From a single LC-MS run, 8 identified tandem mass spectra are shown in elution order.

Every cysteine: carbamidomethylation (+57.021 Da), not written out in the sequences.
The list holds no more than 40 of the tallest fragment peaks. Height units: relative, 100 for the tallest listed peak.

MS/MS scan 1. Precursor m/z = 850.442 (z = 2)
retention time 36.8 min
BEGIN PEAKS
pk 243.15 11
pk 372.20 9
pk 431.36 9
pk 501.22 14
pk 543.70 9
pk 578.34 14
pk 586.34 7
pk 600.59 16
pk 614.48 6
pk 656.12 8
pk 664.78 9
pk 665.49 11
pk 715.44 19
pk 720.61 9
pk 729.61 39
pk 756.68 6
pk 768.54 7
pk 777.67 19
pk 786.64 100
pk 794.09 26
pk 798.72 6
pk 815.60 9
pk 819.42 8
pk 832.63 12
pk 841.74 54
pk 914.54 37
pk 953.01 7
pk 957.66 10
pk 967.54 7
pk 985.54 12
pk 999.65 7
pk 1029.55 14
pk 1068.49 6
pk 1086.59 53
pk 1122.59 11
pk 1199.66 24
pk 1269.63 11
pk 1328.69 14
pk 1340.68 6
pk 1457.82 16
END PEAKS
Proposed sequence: IEEELGDKAHFAGRK - very high, 99%
Chemical formula: C74H118N22O24
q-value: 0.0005
Protein: Beta-enolase (ENO3, A0ABM5EJR9)
Order not fixed by the main ion series: G13-R14
Assigned peaks: 243.15 (b2); 372.20 (b3); 431.36 (y4); 501.22 (b4); 543.70 (y10++); 578.34 (y5); 586.34 (a5); 600.59 (y11++); 614.48 (b5); 664.78 (y12++); 715.44 (y6); 720.61 (y13-H2O++); 729.61 (y13++); 777.67 (b14++); 786.64 (y7); 794.09 (y14++); 841.74 (prec-H2O++); 914.54 (y8); 967.54 (b9-H2O); 985.54 (b9); 1029.55 (y9); 1068.49 (y10-H2O); 1086.59 (y10); 1122.59 (b10); 1199.66 (y11); 1269.63 (b11); 1328.69 (y12); 1340.68 (b12); 1457.82 (y13)

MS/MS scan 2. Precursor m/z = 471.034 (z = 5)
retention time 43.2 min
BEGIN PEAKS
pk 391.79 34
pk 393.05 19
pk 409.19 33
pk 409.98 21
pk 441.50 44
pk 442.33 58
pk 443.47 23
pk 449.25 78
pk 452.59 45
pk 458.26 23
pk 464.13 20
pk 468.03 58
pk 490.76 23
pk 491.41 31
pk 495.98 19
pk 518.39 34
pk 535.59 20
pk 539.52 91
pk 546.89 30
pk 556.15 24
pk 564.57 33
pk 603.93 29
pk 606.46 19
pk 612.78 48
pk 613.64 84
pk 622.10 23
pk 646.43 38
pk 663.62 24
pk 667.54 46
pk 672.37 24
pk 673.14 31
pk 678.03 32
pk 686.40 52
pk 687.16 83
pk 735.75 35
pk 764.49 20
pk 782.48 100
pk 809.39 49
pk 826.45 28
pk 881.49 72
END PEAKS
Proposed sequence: HAHGDQYKATDFVVDKSGTFK - very high, 99%
Chemical formula: C105H155N29O33
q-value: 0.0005
Protein: Isocitrate dehydrogenase [NADP] (IDH2, A0ABM5EYM7)
Order not fixed by the main ion series: H1-D5, K8-A9, G18-K21
Assigned peaks: 452.59 (y4); 458.26 (b12+++); 518.39 (b5); 539.52 (y5); 564.57 (y10++); 603.93 (b11-H2O++); 622.10 (y11++); 646.43 (b6); 663.62 (y12-H2O++ or y18-H2O+++); 667.54 (y6); 672.37 (y12++); 686.40 (b12++); 764.49 (y7-H2O); 782.48 (y7); 809.39 (b7); 881.49 (y8)

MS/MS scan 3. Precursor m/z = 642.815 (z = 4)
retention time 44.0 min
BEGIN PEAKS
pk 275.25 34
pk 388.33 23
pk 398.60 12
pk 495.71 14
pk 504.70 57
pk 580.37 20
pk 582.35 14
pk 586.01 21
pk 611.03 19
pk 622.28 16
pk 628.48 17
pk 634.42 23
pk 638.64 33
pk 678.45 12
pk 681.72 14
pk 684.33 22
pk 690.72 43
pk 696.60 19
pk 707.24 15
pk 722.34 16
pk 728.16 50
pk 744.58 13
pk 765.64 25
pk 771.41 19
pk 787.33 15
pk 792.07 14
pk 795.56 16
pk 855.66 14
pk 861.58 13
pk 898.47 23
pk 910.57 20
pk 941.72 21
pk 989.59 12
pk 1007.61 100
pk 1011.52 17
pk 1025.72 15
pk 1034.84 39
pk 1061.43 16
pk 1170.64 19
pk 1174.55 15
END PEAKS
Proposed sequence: NCIIWGNHSSTQYPDVNHAKVK - very high, 99%
Chemical formula: C112H170N34O34S
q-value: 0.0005
Protein: Malate dehydrogenase (MDH1, A0A6J0UFW8)
Order not fixed by the main ion series: N1-C2, G6-H8, S9-Q12, H18-K22
Assigned peaks: 275.25 (b2); 388.33 (b3); 398.60 (y7++); 504.70 (y9++); 582.35 (y5); 638.64 (prec-H2O++++); 678.45 (y6-H2O); 696.60 (y6); 728.16 (y19+++); 765.64 (y20+++); 787.33 (y14++); 795.56 (y7); 910.57 (y8); 941.72 (y17++); 989.59 (y9-H2O); 1007.61 (y9); 1025.72 (y18-H2O++); 1034.84 (y18++); 1170.64 (y10)

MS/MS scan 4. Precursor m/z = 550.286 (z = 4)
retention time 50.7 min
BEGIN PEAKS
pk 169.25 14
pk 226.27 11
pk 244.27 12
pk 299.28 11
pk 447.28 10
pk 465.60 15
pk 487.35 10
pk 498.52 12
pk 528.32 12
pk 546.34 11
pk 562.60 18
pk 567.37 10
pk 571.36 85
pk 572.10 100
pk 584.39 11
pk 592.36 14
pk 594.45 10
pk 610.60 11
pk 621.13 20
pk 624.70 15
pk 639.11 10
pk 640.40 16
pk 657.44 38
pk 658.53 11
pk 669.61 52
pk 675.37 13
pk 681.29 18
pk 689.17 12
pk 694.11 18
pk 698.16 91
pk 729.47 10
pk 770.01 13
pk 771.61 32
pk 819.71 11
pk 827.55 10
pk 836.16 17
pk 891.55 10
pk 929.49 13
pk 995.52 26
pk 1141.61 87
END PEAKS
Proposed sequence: NALTQEFGPVPDTARYYKK - high, 90%
Chemical formula: C100H152N26O30
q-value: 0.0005
Protein: Aconitate hydratase, mitochondrial (ACO2, A0A6J0T4R1)
Order not fixed by the main ion series: N1-L3, T4-Q5, P11-D12, T13-K19
Assigned peaks: 299.28 (b3); 465.60 (y7++ or y12+++); 528.32 (b5); 571.36 (y9++); 584.39 (y4-NH3); 621.13 (y10++); 640.40 (b6-NH3); 657.44 (b6); 658.53 (b6 isotope); 669.61 (y11++); 698.16 (y12++); 771.61 (y13++); 836.16 (y14++); 929.49 (y7); 1141.61 (y9)

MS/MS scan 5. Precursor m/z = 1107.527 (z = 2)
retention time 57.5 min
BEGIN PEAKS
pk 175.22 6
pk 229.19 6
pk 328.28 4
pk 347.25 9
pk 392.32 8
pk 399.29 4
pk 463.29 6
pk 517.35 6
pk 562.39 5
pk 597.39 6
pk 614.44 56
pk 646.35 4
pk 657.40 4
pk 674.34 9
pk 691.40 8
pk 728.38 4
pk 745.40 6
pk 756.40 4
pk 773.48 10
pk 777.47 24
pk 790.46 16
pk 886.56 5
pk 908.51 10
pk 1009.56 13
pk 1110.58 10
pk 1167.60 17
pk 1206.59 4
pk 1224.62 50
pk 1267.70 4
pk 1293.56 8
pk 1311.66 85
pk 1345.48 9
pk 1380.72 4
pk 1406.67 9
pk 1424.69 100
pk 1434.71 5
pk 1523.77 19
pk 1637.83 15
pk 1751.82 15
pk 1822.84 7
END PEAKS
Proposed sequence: DLYANNVLSGGTTMYPGIGDR - very high, 99%
Chemical formula: C95H148N26O33S
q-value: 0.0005
Protein: Actin, aortic smooth muscle-like (LOC110073536, A0A6J0SU20)
Order not fixed by the main ion series: D1-L2, G17-I18, G19-D20
Assigned peaks: 175.22 (y1); 229.19 (b2); 347.25 (y3); 392.32 (b3); 463.29 (b4); 517.35 (y5); 597.39 (y6-NH3); 614.44 (y6); 674.34 (b6-NH3); 691.40 (b6); 773.48 (b7-NH3); 777.47 (y7); 790.46 (b7); 886.56 (b8-NH3); 908.51 (y8); 1009.56 (y9); 1110.58 (y10); 1167.60 (y11); 1206.59 (y12-H2O); 1224.62 (y12); 1293.56 (y13-H2O); 1311.66 (y13); 1406.67 (y14-H2O); 1424.69 (y14); 1523.77 (y15); 1637.83 (y16); 1751.82 (y17); 1822.84 (y18)

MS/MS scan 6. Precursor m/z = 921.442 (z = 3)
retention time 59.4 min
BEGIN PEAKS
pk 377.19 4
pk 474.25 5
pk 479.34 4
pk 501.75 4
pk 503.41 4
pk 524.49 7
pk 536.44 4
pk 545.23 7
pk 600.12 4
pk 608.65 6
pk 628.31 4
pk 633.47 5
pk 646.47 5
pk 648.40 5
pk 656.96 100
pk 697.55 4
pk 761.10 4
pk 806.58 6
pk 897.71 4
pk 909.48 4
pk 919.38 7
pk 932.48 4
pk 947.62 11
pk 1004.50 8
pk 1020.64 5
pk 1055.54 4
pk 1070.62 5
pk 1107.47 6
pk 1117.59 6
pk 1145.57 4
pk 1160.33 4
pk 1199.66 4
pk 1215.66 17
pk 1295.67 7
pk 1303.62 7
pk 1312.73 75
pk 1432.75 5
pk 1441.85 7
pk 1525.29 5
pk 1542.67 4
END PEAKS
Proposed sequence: FSCEPAGGLTSLTEPPNGPGFGVRSDL - high, 90%
Chemical formula: C120H184N32O41S
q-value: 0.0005
Protein: NADH dehydrogenase [ubiquinone] flavoprotein 2, mitochondrial (NDUFV2, A0A6J0TPX2)
Order not fixed by the main ion series: F1-G8, P16-N17, P19-F21, G22-L27
Assigned peaks: 377.19 (b3-H2O); 608.65 (y12++); 646.47 (y6); 656.96 (y13++); 806.58 (b8); 919.38 (b9); 947.62 (y9); 1004.50 (y10); 1020.64 (b10); 1107.47 (b11); 1215.66 (y12); 1303.62 (b13-H2O); 1312.73 (y13); 1432.75 (b14-H2O); 1441.85 (y14); 1542.67 (y15)

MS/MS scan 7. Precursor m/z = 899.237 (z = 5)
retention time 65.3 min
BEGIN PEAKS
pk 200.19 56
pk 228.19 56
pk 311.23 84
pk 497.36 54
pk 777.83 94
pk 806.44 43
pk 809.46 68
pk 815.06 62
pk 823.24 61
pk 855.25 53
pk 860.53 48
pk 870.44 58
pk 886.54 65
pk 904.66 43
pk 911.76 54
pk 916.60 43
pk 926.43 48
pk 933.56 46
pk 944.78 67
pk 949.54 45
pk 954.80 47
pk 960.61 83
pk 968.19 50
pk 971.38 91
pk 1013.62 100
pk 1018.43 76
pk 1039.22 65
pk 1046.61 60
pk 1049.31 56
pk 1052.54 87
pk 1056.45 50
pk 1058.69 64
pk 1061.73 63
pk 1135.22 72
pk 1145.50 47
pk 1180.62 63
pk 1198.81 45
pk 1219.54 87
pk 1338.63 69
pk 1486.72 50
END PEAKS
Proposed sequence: NIIHGSDSVESAQKEINLWFKPSELVDFKSCAHDWIYE - high, 90%
Chemical formula: C203H299N51O63S
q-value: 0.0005
Protein: Nucleoside diphosphate kinase (LOC110090964, A0A6J0VCH7)
Order not fixed by the main ion series: N1-I2, I3-E10, S11-Q13, K14-W19, K21-K29, S30-C31, A32-I36, Y37-E38
Assigned peaks: 200.19 (a2); 228.19 (b2); 311.23 (y2); 806.44 (b8-H2O); 933.56 (y7); 1052.54 (b10); 1061.73 (b19++); 1135.22 (b20++); 1180.62 (y9); 1338.63 (b13)

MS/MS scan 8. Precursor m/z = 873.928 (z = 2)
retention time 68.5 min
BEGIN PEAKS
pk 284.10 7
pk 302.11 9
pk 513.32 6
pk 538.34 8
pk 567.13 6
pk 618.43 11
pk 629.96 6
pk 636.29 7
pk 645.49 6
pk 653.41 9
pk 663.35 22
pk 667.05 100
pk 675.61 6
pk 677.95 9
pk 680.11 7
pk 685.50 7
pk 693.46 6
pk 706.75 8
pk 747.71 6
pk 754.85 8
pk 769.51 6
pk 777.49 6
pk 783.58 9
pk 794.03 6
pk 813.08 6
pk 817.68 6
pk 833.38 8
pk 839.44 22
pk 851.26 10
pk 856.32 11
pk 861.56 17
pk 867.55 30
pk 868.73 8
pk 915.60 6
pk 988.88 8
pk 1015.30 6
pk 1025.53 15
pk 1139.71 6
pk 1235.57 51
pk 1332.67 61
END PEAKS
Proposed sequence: EGDLPPLWWDYVTR - very high, 99%
Chemical formula: C83H115N19O23
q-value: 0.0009
Protein: NADH dehydrogenase [ubiquinone] 1 beta subcomplex subunit 9 (NDUFB9, A0A6J0TX65)
Order not fixed by the main ion series: E1-D3, P6-L7, Y11-R14
Assigned peaks: 284.10 (b3-H2O); 302.11 (b3); 513.32 (y7++); 538.34 (y4); 618.43 (y9++); 636.29 (y5-NH3); 653.41 (y5); 667.05 (y10++); 839.44 (y6); 1025.53 (y7); 1235.57 (y9); 1332.67 (y10)

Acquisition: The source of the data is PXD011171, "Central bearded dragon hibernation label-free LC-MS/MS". Species of origin: Pogona vitticeps. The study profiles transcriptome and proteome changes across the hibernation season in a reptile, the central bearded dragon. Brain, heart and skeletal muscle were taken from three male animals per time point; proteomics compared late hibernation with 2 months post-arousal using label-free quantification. Tissue homogenized in RIPA buffer with protease inhibitors, trypsin digestion, nanoLC C18 60 min gradient, Orbitrap Fusion Lumos positive DDA, HCD with ion-trap MS2, label-free quantification, Mascot search. The peptides come from proteins digested with trypsin. The peptides were measured on Orbitrap Fusion Lumos. Fragments were measured at unit resolution, so match them within 0.5 m/z.